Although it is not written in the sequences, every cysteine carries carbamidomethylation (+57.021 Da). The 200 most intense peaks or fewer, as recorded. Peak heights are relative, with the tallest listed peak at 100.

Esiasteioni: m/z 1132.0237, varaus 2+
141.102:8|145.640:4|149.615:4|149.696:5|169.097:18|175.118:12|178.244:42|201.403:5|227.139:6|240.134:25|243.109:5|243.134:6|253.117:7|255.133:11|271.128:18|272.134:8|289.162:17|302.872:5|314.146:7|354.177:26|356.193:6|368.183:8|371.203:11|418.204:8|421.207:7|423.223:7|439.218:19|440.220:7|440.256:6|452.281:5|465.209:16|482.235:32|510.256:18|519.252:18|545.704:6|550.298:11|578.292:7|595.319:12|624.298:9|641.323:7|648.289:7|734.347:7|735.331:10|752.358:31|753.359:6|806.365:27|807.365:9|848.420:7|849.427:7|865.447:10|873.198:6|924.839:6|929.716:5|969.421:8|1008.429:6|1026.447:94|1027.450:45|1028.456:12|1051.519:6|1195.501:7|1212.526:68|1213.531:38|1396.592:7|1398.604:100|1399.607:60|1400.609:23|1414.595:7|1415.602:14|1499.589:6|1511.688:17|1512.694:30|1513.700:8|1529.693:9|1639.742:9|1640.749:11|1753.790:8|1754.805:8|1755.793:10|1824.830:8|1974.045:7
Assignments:
175.118,y1
289.162,y2
418.204,y3
519.252,y4
648.289,y5
806.365,y7
969.421,y8
1026.447,y9
1212.526,y10
1398.604,y11
1511.688,y12
1639.742,y13
1753.790,y14
1824.830,y15
271.128,b2
368.183,b3
439.218,b4
510.256,b5
624.298,b6
752.358,b7
865.447,b8
1051.519,b9
1008.429,y9-H2O
1195.501,y10-NH3
253.117,b2-H2O
421.207,b4-H2O
734.347,b7-H2O
735.331,b7-NH3
848.420,b8-NH3
243.134,a2
141.102,internal-PA-CO
169.097,internal-PA
240.134,internal-PAA
243.109,internal-NQ
314.146,internal-ANQ
354.177,internal-PAAN
356.193,internal-NQI
482.235,internal-PAANQ
595.319,internal-PAANQI
440.220,b4 13C
753.359,b7 13C
807.365,y7 13C
1027.450,y9 13C
1028.456,y9 13C2
1213.531,y10 13C
1399.607,y11 13C
1400.609,y11 13C2
1512.694,y12 13C
1513.700,y12 13C2
1640.749,y13 13C
1754.805,y14 13C
Suggested sequence: (+42.01)-IDPAANQIWWGYGTETENR
Probability: 65%

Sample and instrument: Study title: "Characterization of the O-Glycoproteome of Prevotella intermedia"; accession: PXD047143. Sampled organism(s): Prevotella intermedia ATCC 25611 = DSM 20706. Recorded for this sample: strain: ATCC 25611. For digestion, trypsin was used. What were the spectra measured on? Orbitrap Fusion Lumos.